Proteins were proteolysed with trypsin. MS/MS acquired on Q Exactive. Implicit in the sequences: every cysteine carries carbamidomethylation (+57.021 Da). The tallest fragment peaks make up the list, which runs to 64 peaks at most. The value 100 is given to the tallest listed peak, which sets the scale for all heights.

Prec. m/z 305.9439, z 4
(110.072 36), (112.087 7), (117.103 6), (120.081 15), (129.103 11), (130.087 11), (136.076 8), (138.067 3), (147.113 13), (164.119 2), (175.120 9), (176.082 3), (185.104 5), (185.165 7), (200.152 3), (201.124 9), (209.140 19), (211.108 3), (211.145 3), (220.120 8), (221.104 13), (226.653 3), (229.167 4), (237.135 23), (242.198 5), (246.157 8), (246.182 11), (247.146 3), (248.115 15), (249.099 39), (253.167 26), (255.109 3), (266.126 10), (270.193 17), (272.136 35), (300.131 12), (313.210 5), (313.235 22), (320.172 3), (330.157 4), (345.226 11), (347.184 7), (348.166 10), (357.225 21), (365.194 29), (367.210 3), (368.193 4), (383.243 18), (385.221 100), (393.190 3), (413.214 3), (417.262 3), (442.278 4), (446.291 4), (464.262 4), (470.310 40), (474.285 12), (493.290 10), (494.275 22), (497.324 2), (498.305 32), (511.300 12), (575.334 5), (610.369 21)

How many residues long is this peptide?
10 amino acid residues.

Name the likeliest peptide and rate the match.
* IRDLIVQHVK 0.99

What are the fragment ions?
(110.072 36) immonium H, (112.087 7) immonium R-NH3, (117.103 6) unassigned, (120.081 15) unassigned, (129.103 11) y1-H2O, (130.087 11) y1-NH3, (136.076 8) unassigned, (138.067 3) unassigned, (147.113 13) y1, (164.119 2) unassigned, (175.120 9) unassigned, (176.082 3) unassigned, (185.104 5) unassigned, (185.165 7) unassigned, (200.152 3) unassigned, (201.124 9) unassigned, (209.140 19) internal-HV-CO, (211.108 3) unassigned, (211.145 3) unassigned, (220.120 8) unassigned, (221.104 13) unassigned, (226.653 3) unassigned, (229.167 4) unassigned, (237.135 23) internal-HV, (242.198 5) a2, (246.157 8) unassigned, (246.182 11) y2, (247.146 3) unassigned, (248.115 15) unassigned, (249.099 39) unassigned, (253.167 26) b2-NH3, (255.109 3) unassigned, (266.126 10) internal-QH, (270.193 17) b2, (272.136 35) internal-RD, (300.131 12) unassigned, (313.210 5) unassigned, (313.235 22) unassigned, (320.172 3) unassigned, (330.157 4) unassigned, (345.226 11) unassigned, (347.184 7) unassigned, (348.166 10) unassigned, (357.225 21) a3, (365.194 29) internal-VQH, (367.210 3) b3-H2O, (368.193 4) b3-NH3, (383.243 18) y3, (385.221 100) b3, (393.190 3) unassigned, (413.214 3) unassigned, (417.262 3) unassigned, (442.278 4) unassigned, (446.291 4) unassigned, (464.262 4) internal-VQHV, (470.310 40) a4, (474.285 12) unassigned, (493.290 10) y4-H2O, (494.275 22) y4-NH3, (497.324 2) unassigned, (498.305 32) b4, (511.300 12) y4, (575.334 5) unassigned, (610.369 21) y5

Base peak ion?
The peak at m/z 385.221 is b3: the first 3 residues (IRD), charge 1+.

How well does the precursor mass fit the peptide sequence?
+5.2 ppm, based on a calculated m/z of 305.9423.

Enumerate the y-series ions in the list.
y1, y2, y3, y4 and y5.

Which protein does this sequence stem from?
5'-nucleotidase, C-terminal domain protein (Modular protein) (FUT82_02800, A0A0B7GW18, Treponema phagedenis), residues 561 to 570.